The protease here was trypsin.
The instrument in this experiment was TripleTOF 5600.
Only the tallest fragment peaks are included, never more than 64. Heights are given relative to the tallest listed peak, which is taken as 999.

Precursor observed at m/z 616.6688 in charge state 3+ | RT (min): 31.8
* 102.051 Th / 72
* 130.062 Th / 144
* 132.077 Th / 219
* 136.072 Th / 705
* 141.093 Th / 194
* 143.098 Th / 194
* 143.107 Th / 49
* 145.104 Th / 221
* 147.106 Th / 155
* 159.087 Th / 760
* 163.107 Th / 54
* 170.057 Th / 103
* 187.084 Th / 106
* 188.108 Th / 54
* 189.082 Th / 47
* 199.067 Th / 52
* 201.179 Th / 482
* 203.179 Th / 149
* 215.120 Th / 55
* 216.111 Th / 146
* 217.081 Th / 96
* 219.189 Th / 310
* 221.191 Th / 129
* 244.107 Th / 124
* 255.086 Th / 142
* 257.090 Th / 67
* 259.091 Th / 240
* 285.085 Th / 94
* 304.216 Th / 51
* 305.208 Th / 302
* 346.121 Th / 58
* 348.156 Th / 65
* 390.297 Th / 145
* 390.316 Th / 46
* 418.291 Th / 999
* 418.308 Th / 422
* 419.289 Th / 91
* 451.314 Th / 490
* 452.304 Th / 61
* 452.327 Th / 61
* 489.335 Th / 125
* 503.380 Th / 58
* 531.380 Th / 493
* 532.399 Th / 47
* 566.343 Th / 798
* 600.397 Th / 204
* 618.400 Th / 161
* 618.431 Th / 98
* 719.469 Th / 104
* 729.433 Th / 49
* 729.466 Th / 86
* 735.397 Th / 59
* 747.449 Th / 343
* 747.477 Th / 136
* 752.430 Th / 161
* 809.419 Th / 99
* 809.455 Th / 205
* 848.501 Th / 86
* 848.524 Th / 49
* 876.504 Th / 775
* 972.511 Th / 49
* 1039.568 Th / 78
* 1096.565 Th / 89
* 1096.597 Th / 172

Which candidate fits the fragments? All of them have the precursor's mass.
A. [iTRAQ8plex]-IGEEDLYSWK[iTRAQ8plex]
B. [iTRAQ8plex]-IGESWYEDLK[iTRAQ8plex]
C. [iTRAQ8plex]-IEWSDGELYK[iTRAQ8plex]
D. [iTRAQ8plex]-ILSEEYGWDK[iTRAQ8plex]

[iTRAQ8plex]-ILSEEYGWDK[iTRAQ8plex], option D. Ion matches (b and y): 2 for A, 2 for B, 2 for C and 11 for D.

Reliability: very strong
Fragment matches: 216.111 int GW-CO, 217.081 int SE, 244.107 int GW, 259.091 int EE, 390.297 a_1, 418.291 b_1, 451.314 y_1, 503.380 a_2, 531.380 b_2, 566.343 y_2, 600.397 b_3-H2O, 729.433 b_4-H2O, 735.397 y_3-NH3, 747.449 b_4, 752.430 y_3, 809.455 y_4, 848.501 a_5, 876.504 b_5, 972.511 y_5, 1039.568 b_6, 1096.597 b_7